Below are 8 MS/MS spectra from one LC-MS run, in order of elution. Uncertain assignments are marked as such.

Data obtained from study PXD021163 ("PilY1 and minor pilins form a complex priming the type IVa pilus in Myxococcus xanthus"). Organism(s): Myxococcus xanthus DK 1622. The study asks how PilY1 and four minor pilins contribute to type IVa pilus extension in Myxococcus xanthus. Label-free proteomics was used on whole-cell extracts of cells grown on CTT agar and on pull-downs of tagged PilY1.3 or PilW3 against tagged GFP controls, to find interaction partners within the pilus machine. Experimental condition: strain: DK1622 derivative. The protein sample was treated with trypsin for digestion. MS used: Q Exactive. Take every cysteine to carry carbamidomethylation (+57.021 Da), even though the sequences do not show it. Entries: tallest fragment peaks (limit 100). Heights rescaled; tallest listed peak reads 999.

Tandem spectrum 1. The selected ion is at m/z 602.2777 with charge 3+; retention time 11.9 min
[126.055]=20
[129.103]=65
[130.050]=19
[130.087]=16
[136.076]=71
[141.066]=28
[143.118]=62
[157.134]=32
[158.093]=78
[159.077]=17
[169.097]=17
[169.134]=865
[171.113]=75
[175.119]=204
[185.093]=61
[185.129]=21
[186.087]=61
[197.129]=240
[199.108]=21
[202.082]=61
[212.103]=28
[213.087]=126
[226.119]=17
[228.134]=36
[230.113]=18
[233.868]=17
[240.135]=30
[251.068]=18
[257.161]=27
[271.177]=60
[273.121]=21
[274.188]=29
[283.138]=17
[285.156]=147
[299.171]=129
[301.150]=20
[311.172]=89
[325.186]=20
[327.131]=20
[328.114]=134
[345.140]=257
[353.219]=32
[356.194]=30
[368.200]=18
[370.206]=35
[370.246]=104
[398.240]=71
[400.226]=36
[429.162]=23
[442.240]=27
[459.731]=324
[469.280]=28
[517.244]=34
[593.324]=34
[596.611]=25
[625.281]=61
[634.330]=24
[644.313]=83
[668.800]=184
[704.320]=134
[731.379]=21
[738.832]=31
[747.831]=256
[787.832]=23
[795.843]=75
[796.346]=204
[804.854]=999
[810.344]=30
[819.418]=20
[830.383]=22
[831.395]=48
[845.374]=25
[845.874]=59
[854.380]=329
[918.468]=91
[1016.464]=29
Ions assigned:
141.066,internal SA-H2O
158.093,y1-NH3
159.077,internal SA
169.134,a2
175.119,y1
197.129,b2
202.082,internal NS
273.121,internal NSA
283.138,internal VNS-H2O
301.150,internal VNS
311.172,b3
459.731,y7++
517.244,y8++
625.281,y10++
644.313,y5-NH3
668.800,y11++
704.320,y12++
738.832,y13-H2O++
747.831,y13++
795.843,y14-H2O++
796.346,y14-NH3++
804.854,y14++
830.383,y6-NH3
845.874,y15-NH3++
854.380,y15++
1016.464,y8-NH3
Possible identities:
1. PVNSASSEDAWSENRR, highly likely
Modified residues: none

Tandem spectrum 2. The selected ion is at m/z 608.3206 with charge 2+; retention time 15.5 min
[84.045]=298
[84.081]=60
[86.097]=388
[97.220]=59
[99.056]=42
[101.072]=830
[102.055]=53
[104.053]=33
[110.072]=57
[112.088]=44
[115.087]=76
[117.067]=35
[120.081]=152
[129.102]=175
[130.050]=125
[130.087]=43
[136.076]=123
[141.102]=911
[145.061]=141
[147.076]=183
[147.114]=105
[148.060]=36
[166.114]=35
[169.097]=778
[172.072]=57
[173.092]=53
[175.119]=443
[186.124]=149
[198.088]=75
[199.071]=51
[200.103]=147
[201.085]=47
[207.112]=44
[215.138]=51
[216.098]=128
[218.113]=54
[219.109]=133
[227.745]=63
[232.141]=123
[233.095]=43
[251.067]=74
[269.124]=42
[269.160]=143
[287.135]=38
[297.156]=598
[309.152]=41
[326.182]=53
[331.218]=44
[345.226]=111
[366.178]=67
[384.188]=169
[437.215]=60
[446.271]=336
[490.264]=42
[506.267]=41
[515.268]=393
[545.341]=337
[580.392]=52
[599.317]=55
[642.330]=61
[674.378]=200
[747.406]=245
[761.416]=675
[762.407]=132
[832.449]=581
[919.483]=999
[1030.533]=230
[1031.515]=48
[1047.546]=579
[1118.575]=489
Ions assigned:
84.045,imm. E-H2O
86.097,imm. L/I
101.072,imm. Q
102.055,imm. E
112.088,imm. R-NH3
141.102,a2
169.097,b2
175.119,y1
198.088,internal QS-H2O
200.103,internal AQ
215.138,internal TL
216.098,internal QS
232.141,y2
269.124,internal AQS-H2O
269.160,a3
287.135,internal AQS
297.156,b3
345.226,y3
366.178,b4-H2O
384.188,b4
437.215,b5-H2O
446.271,y4
515.268,y10-H2O++
545.341,y5
599.317,precursor-H2O++
674.378,y6
761.416,y7
832.449,y8
919.483,y9
1047.546,y10
1118.575,y11
Possible identities:
1. PAQSASEVTLGR, highly likely
Modified residues: none

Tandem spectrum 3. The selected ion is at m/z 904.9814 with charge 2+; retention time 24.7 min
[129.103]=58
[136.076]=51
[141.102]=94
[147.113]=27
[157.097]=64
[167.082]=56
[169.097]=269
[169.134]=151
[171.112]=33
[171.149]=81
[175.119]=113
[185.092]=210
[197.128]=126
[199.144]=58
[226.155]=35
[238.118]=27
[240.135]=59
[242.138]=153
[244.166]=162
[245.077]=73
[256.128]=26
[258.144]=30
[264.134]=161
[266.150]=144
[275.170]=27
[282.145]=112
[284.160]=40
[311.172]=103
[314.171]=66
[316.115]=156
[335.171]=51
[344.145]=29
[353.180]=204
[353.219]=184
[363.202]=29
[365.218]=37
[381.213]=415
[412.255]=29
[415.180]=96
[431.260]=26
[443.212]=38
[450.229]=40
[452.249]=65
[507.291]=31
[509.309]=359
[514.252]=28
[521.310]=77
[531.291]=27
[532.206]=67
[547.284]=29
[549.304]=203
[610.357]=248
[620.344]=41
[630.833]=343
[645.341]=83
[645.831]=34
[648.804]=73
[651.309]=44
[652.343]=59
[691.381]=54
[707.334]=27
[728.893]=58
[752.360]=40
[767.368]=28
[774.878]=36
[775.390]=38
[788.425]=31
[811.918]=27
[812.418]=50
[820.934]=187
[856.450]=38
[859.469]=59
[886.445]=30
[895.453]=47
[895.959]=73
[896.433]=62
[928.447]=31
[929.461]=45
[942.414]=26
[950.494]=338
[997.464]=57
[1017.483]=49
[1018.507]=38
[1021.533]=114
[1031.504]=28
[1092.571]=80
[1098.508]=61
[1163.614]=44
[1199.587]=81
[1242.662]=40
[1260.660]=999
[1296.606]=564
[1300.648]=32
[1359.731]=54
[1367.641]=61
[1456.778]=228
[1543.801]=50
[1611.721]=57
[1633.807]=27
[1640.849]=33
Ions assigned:
129.103,y1-H2O
141.102,a2
147.113,y1
157.097,internal PS-CO
167.082,internal PS-H2O
169.097,b2
169.134,internal PV-CO
185.092,internal PS
197.128,internal PV
226.155,y2-H2O
238.118,internal APS-H2O
240.135,internal PAA
244.166,y2
256.128,internal APS
264.134,internal PSP-H2O
266.150,b3
282.145,internal PSP
284.160,internal SPV
311.172,internal PAAA
335.171,b4-H2O
353.180,b4
363.202,internal PPAP
365.218,internal PVPA
381.213,internal PSPV
412.255,y4
450.229,b5
507.291,internal PVPAAA
509.309,y5
521.310,a6
531.291,b6-H2O
549.304,b6
610.357,y6
630.833,y13++
728.893,y15++
788.425,b9
812.418,y17-NH3++
820.934,y17++
856.450,y18++
859.469,b10
950.494,y9
1021.533,y10
1092.571,y11
1163.614,y12
1260.660,y13
1300.648,b14
1359.731,y14
1456.778,y15
1543.801,y16
1640.849,y17
Possible identities:
1. PAPSPVPAAAPQDTPPAPK, highly likely
Modified residues: none
Likely also present: VVDEAPTTTEDYSGGLR/2 at m/z 905.43, with y1 175.119, b2 199.144, b3 314.171, b4 443.212, b5 514.252, y6 652.343, y7 767.368, y9 997.464, y10 1098.508, y12 1296.606, y13 1367.641, y15 1611.721

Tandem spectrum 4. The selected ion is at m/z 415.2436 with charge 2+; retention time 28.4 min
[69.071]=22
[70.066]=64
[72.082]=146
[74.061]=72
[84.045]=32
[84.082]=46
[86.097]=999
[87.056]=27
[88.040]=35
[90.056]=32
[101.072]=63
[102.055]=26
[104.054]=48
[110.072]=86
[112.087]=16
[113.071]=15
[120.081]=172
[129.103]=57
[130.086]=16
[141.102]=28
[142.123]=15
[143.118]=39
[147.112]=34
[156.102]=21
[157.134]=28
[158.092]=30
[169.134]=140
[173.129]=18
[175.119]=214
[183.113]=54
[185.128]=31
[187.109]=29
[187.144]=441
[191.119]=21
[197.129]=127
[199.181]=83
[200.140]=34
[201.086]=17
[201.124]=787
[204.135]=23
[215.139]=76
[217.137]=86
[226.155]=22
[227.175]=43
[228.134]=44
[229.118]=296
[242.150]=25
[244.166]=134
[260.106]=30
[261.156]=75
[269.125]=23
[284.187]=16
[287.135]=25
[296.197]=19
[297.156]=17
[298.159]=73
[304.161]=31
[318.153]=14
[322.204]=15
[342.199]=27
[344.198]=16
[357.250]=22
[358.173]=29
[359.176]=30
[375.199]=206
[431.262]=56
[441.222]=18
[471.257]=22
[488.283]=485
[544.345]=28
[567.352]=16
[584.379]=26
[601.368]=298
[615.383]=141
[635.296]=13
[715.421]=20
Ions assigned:
84.045,imm. E-H2O
86.097,imm. L/I
88.040,a1
102.055,imm. E
112.087,imm. R-NH3
157.134,internal LA-CO
158.092,y1-NH3
175.119,y1
185.128,internal LA
199.181,internal LI-CO
201.086,internal AE
201.124,a2
227.175,internal LI
229.118,b2
287.135,y2-NH3
304.161,y2
342.199,b3
358.173,y3-NH3
375.199,y3
471.257,y4-NH3
488.283,y4
601.368,y5
Possible identities:
1. DLILAER, more likely than not

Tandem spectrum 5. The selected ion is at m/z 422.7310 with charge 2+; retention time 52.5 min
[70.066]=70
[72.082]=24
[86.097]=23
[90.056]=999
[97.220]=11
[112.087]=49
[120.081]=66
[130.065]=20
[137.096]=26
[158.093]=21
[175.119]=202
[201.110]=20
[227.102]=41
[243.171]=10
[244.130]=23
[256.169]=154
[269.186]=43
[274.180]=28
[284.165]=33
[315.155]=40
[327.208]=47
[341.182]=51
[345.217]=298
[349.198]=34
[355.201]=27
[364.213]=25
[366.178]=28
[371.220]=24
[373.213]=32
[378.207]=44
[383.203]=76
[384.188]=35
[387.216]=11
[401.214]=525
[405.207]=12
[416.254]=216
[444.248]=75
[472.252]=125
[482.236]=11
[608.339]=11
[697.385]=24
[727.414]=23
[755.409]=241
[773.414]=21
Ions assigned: -
Possible identities: no confident match

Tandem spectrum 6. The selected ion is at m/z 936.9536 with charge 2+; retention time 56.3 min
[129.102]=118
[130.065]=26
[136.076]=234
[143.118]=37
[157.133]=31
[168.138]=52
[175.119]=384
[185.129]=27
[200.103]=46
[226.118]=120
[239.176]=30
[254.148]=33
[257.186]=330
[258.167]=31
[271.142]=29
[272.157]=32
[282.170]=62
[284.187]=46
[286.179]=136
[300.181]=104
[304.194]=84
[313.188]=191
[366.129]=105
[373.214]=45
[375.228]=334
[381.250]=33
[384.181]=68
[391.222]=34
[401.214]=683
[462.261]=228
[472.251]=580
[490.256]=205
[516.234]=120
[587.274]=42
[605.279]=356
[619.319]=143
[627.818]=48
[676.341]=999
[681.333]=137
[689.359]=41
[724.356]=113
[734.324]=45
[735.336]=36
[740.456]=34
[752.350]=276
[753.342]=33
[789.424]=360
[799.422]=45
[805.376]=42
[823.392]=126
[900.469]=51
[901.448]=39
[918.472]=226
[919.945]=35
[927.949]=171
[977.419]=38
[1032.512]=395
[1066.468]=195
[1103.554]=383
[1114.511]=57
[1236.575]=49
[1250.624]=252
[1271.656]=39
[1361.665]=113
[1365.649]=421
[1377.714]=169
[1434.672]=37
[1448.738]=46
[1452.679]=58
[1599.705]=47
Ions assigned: -
Possible identities: no peptide assigned

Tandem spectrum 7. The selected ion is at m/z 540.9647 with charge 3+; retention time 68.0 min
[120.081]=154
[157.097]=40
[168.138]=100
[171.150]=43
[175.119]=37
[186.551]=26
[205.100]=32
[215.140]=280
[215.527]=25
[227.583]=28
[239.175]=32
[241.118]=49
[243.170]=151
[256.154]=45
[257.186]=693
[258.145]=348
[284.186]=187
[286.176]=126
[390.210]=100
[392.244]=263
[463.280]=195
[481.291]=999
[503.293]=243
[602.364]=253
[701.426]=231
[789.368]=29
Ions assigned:
120.081,imm. F
175.119,y1
205.100,a2
390.210,y3
481.291,y8++
503.293,y4
602.364,y5
701.426,y6
789.368,b7-H2O
Possible identities:
1. TMQALDFLVVINTR, highly likely
Modified residues: none

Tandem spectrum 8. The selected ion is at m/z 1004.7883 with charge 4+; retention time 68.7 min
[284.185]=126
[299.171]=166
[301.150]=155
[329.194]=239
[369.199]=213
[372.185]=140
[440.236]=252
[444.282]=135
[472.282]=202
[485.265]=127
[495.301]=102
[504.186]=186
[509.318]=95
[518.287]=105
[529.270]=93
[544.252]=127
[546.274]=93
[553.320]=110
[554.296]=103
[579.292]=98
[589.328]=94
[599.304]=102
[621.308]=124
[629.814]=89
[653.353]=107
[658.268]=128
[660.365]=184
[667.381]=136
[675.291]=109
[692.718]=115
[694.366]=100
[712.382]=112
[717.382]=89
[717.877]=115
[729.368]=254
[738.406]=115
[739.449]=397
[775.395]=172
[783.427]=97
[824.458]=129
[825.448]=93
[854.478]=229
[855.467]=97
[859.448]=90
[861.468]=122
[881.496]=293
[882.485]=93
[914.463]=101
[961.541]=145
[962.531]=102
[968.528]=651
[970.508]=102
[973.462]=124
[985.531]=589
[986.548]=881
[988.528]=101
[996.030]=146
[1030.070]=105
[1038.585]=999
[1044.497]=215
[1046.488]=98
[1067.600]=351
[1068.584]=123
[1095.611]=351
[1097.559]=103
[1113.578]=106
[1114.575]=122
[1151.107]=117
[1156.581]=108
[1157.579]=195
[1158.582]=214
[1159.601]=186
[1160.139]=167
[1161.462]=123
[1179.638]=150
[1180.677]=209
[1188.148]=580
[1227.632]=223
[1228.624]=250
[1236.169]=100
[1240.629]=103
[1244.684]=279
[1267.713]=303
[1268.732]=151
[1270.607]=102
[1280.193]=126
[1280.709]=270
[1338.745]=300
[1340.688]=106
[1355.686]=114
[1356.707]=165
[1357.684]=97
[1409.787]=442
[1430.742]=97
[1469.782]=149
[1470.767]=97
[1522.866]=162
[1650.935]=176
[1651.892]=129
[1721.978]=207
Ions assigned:
299.171,internal GLQ
301.150,internal TQA
369.199,y3
372.185,internal TQAA
440.236,y4
544.252,b5
553.320,y5
554.296,internal PGTVAQ
658.268,b6-NH3
660.365,y21+++
675.291,b6
692.718,y22+++
824.458,y8
881.496,y9
961.541,y20++
968.528,y10
973.462,b9
1030.070,y22-NH3++
1038.585,y22++
1044.497,b10
1067.600,y11
1095.611,y23++
1151.107,y24-NH3++
1157.579,b11
1158.582,b11 isotope
1179.638,y25-NH3++
1180.677,y12
1188.148,y25++
1236.169,y26-NH3++
1240.629,b12-H2O
1244.684,y26++
1267.713,y13
1280.193,y27++
1338.745,y14
1409.787,y15
1522.866,y16
1650.935,y17
1721.978,y18
Possible identities:
1. AMVNQMGLQAITQAALGQNPGTVAQIAASLVSGGTLLAHGR, highly likely
Modified residues: none